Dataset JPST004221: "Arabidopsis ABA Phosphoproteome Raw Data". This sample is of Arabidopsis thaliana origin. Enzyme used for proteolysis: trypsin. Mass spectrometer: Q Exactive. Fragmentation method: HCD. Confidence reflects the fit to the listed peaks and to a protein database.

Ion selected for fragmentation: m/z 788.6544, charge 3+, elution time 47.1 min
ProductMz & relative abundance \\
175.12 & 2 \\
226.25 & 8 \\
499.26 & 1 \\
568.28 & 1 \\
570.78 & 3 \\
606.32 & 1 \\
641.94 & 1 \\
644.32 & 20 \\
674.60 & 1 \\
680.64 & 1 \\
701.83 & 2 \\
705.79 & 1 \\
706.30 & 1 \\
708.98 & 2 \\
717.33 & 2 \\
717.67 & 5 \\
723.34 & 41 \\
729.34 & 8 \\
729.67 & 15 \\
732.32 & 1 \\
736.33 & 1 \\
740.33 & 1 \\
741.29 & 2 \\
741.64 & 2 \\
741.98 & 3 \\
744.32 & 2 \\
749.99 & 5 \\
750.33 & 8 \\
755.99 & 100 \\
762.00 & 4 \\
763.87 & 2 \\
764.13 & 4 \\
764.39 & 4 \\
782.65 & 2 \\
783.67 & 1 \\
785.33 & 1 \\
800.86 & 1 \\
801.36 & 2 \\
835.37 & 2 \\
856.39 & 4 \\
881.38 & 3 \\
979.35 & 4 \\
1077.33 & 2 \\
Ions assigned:
* 175.12 = y1
* 499.26 = b5
* 568.28 = b6-H3PO4
* 570.78 = y10^2
* 644.32 = y11^2
* 701.83 = y12^2
* 705.79 = b13-H3PO4^2
* 706.30 = b13-H3PO4^2 isotope
* 736.33 = y13-H3PO4^2
* 741.29 = y18^3
* 755.99 = precursor-H3PO4^3
* 782.65 = precursor-H2O^3
* 785.33 = y13^2
* 800.86 = y14-H3PO4^2
* 801.36 = y14-H3PO4^2 isotope
* 856.39 = y7
* 979.35 = b9-H3PO4
* 1077.33 = b9
Rank 1: AAAERS(ph)ES(ph)DFGARPNYSYGR
Estimated probability: 90%
Molecular formula: C93H140N30O39P2
Monoisotopic mass: 2362.9369 Da
Precursor mass error: +1.9 ppm
Bond coverage: 8 of 19
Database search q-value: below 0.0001
Residues whose order the peaks leave open: A3-R5, S6-E7, G11-R13, P14-G19